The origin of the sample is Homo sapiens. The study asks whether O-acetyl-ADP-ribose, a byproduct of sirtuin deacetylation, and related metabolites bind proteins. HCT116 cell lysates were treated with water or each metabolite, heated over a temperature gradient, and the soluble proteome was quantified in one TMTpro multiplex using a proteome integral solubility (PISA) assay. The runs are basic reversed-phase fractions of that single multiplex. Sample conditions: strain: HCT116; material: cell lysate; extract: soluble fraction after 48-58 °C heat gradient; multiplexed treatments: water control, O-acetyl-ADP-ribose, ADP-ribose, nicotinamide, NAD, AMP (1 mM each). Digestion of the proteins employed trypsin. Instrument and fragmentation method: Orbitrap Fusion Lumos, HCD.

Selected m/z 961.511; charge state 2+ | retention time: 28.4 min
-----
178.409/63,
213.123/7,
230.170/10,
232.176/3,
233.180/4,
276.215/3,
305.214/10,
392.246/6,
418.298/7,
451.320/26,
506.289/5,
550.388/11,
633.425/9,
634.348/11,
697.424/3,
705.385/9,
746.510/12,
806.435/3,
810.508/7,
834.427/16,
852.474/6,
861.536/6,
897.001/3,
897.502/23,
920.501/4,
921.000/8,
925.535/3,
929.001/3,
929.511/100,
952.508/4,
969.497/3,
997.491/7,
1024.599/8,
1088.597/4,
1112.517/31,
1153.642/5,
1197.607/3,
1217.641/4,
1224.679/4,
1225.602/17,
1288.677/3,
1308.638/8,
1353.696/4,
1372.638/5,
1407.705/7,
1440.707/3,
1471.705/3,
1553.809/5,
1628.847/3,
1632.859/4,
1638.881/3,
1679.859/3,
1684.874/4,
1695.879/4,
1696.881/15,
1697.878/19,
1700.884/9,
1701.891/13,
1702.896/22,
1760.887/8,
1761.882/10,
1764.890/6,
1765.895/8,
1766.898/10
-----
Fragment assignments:
ion	m/z
p-CH4SO++	929.511
b_7	1112.517
y_1	451.320
b_8	1225.602
b_5	834.427
y_4-CH4SO	746.510
y_2	550.388
b_3	634.348
whole tag	305.214
y_3-CH4SO	633.425
b_4	705.385
b_9-CH4SO	1308.638
y_6-CH4SO	1024.599
b_6	997.491
b_10-CH4SO	1407.705
y_4	810.508
b_1	392.246
y_5-CH4SO	861.536
b_2	506.289
b_9	1372.638
y_7-CH4SO	1153.642
p-H2O++	952.508
y_8-CH4SO	1224.679
y_6	1088.597
y_7	1217.641
a_8	1197.607
b_10	1471.705
a_6	969.497
y_3	697.424
y_8	1288.677
a_5	806.435
y_5	925.535
Top hit: (+304.21)-SNQAEYDLM(+15.99)VK(+304.21) [0.99]
Calculated monoisotopic mass: 1921.0112 Da
Share of listed intensity explained: 54%
Cleavages seen: 10 of 10
Taxon: Homo sapiens
Residues whose order the peaks leave open: none